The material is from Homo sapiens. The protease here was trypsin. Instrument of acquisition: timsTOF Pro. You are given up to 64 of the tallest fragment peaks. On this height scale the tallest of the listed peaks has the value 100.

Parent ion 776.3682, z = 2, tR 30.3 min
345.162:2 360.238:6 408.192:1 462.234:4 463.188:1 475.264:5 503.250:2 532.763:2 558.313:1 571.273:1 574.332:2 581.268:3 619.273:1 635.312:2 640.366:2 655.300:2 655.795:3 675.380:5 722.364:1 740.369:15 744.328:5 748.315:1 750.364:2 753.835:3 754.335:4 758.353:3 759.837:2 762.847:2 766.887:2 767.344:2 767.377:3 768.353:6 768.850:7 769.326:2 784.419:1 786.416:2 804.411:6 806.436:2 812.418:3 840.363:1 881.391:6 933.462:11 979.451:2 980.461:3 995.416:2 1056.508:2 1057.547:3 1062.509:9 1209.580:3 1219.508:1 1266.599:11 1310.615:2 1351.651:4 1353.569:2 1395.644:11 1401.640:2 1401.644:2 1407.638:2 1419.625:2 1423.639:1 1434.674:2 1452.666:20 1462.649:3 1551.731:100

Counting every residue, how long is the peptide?
14 residues.

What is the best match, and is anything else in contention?
VGEGFEEETVDGRK (0.99)

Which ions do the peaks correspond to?
prec (1551.731); y(13) (1452.666); y(11) (1266.599); y(8) (933.462); y(12) (1395.644); y(9) (1062.509); y(3) (360.238); y(6) (675.380); y(4) (475.264); y(10) (1209.580); y(7)-H2O (786.416); y(5) (574.332); b(6) (619.273); b(7) (748.315)

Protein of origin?
Cellular retinoic acid-binding protein 1 (CRABP1, P29762), residues 68 to 81.

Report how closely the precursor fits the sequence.
Theoretical m/z = 776.3679, thus error = +0.4 ppm.